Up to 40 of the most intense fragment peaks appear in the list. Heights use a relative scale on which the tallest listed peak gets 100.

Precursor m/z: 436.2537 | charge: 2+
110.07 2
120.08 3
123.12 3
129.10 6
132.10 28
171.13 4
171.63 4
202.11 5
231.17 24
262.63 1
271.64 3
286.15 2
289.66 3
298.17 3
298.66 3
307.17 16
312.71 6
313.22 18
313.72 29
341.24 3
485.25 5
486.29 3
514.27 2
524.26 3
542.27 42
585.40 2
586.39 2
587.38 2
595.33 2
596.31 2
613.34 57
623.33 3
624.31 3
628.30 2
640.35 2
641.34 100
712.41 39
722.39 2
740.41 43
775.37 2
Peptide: ERAQGVVL
Match confidence: 98%
Modified residues: none; Elemental formula: C37H66N12O12; Monoisotopic mass: 870.4923 Da; Backbone bonds with an ion: 5 of 7; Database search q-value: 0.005; Observed mass: 870.493 Da; Order taken from the database: E1-R2, A3-Q4
Matched peaks:
  132.10 y1
  231.17 y2
  262.63 b5-H2O²⁺
  271.64 b5²⁺
  286.15 b2
  485.25 b4
  514.27 a5
  524.26 b5-H2O
  542.27 b5
  613.34 a6
  623.33 b6-H2O
  624.31 b6-NH3
  641.34 b6
  712.41 a7
  722.39 b7-H2O
  740.41 b7

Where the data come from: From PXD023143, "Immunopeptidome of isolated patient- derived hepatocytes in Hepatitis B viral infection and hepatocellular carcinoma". Origin (species): Homo sapiens. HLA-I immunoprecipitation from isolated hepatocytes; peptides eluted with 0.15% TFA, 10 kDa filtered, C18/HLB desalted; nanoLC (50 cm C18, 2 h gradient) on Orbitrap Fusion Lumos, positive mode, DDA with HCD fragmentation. Experimental condition: extract: HLA-I bound peptides (immunoprecipitation). Protease treatment was omitted before the peptides were measured. How were the spectra acquired? On Orbitrap Fusion Lumos, using HCD.